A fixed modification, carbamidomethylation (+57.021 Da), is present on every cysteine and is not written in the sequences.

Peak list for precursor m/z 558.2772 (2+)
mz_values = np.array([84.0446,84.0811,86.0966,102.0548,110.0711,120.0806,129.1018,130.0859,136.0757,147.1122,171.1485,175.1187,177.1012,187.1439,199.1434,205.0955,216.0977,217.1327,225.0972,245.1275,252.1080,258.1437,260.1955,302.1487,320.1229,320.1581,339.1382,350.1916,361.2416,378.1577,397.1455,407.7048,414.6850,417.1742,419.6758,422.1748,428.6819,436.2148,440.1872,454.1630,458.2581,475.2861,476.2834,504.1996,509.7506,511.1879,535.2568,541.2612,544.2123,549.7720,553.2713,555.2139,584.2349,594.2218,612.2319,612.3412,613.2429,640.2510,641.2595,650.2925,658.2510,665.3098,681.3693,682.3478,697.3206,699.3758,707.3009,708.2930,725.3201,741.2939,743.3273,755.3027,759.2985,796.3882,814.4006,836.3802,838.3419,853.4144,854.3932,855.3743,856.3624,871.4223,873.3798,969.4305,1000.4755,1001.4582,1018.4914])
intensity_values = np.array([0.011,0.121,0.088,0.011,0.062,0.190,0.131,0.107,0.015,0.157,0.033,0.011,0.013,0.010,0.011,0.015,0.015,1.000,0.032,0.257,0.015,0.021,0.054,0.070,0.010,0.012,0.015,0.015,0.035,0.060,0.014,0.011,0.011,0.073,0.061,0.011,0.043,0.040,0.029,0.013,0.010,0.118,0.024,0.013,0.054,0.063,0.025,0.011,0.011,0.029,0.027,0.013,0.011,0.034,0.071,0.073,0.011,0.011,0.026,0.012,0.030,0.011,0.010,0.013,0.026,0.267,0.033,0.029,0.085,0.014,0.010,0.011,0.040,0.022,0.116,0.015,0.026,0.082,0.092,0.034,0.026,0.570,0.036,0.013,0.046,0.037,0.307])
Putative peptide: PFGN[Deamidated]SHNTLK [high]
Modified residues: deamidation on N4 | Elemental formula: C49H74N14O16 | Monoisotopic mass: 1114.5407 Da | Neutral mass: 1114.540 Da | Order not fixed by the main ion series: none
Ion assignments: Imm-K-NH3 84.0811; Imm-L/I 86.0966; Imm-H 110.0711; Imm-F 120.0806; y1-H2O 129.1018; y1-NH3 130.0859; y1 147.1122; int(FG-CO) 177.1012; int(FG) 205.0955; int(NT) 216.0977; a2 217.1327; int(SH) 225.0972; b2 245.1275; int(HN) 252.1080; y2 260.1955; b3 302.1487; int(FGN[Deamidated]) 320.1229; int(SHN) 339.1382; y6++ 350.1916; y3 361.2416; b7++ 378.1577; int(GN[Deamidated]SH) 397.1455; y7++ 407.7048; b4 417.1742; b8-H2O++ 419.6758; b8++ 428.6819; y8++ 436.2148; int(SHNT) 440.1872; int(N[Deamidated]SHN) 454.1630; y4-NH3 458.2581; y4 475.2861; y4 isotope 476.2834; y9++ 509.7506; y5 612.3412; b6 641.2595; y6-H2O 681.3693; y6-NH3 682.3478; y6 699.3758; b7 755.3027; y7-H2O 796.3882; y7 814.4006; b8-H2O 838.3419; y8-H2O 853.4144; y8-NH3 854.3932; b8 856.3624; y8 871.4223; b9 969.4305; y9-H2O 1000.4755; y9-NH3 1001.4582; y9 1018.4914

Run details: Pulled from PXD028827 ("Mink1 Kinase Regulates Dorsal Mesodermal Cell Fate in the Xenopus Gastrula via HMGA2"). Biological source: Xenopus tropicalis. Sample details: material: whole embryo lysate, soluble fraction; genotype: mink1 crispant; treatment: Cas9 with mink1 sgRNA injection; time: stage 12. MS/MS acquired on LTQ Orbitrap Elite.